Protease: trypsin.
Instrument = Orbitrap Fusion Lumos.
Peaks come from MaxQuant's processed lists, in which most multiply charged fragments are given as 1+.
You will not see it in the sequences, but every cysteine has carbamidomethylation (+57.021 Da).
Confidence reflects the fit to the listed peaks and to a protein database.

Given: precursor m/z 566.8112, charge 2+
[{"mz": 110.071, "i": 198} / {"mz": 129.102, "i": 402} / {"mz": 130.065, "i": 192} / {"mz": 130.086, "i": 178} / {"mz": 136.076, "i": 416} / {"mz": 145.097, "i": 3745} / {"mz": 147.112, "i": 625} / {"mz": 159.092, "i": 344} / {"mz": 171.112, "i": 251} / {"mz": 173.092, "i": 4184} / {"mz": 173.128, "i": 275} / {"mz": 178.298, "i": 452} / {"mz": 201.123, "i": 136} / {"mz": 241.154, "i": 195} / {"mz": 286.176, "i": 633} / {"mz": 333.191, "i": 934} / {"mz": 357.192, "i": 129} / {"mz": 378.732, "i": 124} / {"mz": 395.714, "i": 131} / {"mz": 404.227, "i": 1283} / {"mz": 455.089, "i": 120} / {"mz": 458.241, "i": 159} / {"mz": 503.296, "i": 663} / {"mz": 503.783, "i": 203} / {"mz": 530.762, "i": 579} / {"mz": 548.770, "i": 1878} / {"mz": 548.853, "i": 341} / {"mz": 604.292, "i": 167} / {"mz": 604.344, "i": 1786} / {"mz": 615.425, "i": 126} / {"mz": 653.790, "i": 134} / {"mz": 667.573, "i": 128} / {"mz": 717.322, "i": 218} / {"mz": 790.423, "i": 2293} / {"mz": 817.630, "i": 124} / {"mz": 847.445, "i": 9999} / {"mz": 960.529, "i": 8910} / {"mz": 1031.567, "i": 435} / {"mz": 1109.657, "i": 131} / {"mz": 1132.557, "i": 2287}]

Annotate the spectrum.
129.102 -> y1-H2O, 130.086 -> y1-NH3, 145.097 -> a2, 147.112 -> y1, 159.092 -> immonium W, 171.112 -> internal LG, 173.092 -> b2, 173.128 -> internal TV-CO, 201.123 -> internal TV, 286.176 -> b3, 333.191 -> y2, 357.192 -> internal LGW, 395.714 -> y6++, 404.227 -> y3, 458.241 -> internal LGWT, 503.296 -> y4, 604.344 -> y5, 790.423 -> y6, 847.445 -> y7, 960.529 -> y8, 1031.567 -> y9

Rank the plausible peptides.
- TALGWTVAWK (confidence 0.99)

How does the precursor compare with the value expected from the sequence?
Compared with the calculated m/z (566.8111), the error amounts to +0.1 ppm.